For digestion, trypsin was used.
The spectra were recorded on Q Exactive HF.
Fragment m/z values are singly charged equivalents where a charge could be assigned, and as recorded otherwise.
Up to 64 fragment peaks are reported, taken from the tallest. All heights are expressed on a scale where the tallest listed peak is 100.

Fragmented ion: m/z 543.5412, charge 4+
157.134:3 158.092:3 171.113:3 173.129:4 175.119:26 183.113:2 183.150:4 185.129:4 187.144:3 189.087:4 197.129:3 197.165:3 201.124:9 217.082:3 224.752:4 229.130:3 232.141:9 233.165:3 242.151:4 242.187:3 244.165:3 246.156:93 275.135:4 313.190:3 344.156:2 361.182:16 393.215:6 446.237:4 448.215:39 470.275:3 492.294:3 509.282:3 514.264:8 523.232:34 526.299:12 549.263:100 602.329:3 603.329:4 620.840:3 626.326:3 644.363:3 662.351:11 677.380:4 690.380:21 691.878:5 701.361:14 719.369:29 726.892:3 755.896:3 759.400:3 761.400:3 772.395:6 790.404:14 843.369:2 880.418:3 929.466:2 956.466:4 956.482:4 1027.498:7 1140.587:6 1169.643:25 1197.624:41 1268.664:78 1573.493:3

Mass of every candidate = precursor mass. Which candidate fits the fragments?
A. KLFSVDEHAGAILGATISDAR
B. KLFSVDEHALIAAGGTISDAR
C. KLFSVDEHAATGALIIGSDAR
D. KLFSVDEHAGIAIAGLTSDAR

Answer: D
How many b and y ions does each candidate match? 11 for A, 12 for B, 8 for C and 16 for D.

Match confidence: confident
Labelled peaks: 157.13 internal-IA-CO, 158.09 y1-NH3, 171.11 internal-GI, 175.12 y1, 185.13 internal-IA, 189.09 internal-TS, 229.13 y2-NH3, 242.15 internal-AGI, 242.19 b2, 246.16 y2, 275.14 y5++, 313.19 internal-AGIA, 344.16 y3-NH3, 361.18 y3, 448.22 y4, 514.26 b9++, 549.26 y5, 626.33 b12-NH3++, 662.35 y6, 690.38 b6, 701.36 y7-H2O, 719.37 y7, 726.89 b14++, 772.40 y8-H2O, 790.40 y8, 956.48 b8, 1197.62 b11, 1268.66 b12